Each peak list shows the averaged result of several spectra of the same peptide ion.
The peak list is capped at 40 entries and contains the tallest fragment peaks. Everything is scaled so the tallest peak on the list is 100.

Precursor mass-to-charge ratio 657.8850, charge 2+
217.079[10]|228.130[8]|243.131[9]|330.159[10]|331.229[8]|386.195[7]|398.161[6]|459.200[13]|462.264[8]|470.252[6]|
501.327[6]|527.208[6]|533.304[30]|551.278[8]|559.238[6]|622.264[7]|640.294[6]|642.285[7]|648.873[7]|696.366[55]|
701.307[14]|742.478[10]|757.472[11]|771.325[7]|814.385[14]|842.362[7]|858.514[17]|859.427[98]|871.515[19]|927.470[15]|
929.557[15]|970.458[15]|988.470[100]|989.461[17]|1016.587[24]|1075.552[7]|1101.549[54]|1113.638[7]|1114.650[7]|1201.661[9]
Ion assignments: 228.13: b3 | 386.20: b5 | 648.87: precursor-H2O++ | 757.47: y7 | 858.51: y8 | 929.56: y9 | 1016.59: y10 | 1201.66: y13
Top candidate: LGGASATDIAVLVK (prob. 90%)
Formula: C58H103N15O19 | Monoisotopic mass: 1313.7555 Da | Backbone bonds with an ion: 6 of 13 | Order not fixed by the main ion series: D8-K14

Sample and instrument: Sample: Zea mays. The fragments were produced by CID.